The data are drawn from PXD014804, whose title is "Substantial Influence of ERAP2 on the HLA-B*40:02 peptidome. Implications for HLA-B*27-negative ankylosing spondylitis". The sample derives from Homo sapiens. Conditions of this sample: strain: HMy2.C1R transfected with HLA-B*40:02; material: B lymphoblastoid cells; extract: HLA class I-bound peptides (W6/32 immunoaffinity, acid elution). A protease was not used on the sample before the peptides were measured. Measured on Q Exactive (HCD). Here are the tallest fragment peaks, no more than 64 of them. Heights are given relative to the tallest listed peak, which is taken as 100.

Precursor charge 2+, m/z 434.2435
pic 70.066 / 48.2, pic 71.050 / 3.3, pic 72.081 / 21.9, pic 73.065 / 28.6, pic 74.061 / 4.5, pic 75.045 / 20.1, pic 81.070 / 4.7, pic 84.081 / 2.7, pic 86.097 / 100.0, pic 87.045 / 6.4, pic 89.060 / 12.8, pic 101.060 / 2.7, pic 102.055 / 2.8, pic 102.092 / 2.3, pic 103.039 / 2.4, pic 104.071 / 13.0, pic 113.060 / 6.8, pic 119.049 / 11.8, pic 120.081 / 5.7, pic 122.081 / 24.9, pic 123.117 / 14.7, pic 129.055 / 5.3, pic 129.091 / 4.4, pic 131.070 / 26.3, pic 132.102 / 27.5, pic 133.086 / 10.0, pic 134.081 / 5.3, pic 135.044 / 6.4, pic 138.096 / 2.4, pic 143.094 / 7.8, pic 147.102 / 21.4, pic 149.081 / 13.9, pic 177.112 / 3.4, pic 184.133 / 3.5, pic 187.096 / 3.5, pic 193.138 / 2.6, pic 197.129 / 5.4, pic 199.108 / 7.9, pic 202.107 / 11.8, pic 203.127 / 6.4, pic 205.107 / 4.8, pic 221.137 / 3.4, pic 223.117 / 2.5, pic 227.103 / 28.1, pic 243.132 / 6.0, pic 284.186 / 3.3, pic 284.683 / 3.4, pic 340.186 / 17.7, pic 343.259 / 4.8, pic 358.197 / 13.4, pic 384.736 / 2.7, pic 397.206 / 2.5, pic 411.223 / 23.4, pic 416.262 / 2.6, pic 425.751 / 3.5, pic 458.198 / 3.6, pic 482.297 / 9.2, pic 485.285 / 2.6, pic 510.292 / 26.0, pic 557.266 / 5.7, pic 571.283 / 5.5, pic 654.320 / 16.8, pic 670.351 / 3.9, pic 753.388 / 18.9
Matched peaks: 132.10: y1 +L, 358.20: y3 +PE, 227.10: b2 +PE, 340.19: b3 +I, 411.22: b4 +A, 510.29: b5 +V, 243.13: y2-H2O, 199.11: a2, 482.30: a5, 197.13: internal VP, 397.21: internal AVPE, 70.07: imm(P), 72.08: imm(V), 86.10: imm(L/I), 102.06: imm(E)
Call: PEIAVPEL
Confidence: fairly high
Lower-ranked matches: nothing close
Chemical formula: C40H66N8O13
Theoretical neutral mass: 866.4749 Da
Precursor error: -2.9 ppm
Bond coverage: 5 of 7
From protein: Ubiquitin-fold modifier-conjugating enzyme 1 (UFC1, Q9Y3C8)
Measured neutral mass: 866.472 Da
Stretches of unproven order: P1-E2, P6-E7